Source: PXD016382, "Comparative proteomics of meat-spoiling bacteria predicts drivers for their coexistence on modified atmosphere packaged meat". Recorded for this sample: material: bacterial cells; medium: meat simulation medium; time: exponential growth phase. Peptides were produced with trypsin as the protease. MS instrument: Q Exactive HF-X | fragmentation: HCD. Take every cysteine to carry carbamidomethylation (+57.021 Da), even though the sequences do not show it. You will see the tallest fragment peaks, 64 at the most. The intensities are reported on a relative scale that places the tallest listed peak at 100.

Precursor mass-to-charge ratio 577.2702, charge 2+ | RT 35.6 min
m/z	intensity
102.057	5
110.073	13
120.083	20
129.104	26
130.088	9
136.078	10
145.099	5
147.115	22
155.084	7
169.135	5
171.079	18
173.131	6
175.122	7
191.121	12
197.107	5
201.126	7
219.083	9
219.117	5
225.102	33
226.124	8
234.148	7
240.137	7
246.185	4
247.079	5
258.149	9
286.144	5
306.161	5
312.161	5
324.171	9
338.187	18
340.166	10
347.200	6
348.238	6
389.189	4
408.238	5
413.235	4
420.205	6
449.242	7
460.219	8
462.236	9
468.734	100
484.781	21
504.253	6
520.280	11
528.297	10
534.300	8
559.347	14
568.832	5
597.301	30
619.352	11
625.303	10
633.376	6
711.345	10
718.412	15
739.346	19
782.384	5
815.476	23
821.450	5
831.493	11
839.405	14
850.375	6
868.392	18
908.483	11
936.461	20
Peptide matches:
- N[Deamidated]GLENYDTAR - probable
Molecular formula: C47H72N14O20
Theoretical neutral mass: 1152.5047 Da
Precursor mass error: +18.3 ppm
Intensity explained: 13%
Cleavages seen: 5 of 9
Identified fragments: E immonium = 102.057 | Y immonium = 136.078 | y1 = 175.122 | a3 = 258.149 | b3 = 286.144 | y4 = 462.236 | y5 = 625.303 | y6 = 739.346 | y7-H2O = 850.375 | y7 = 868.392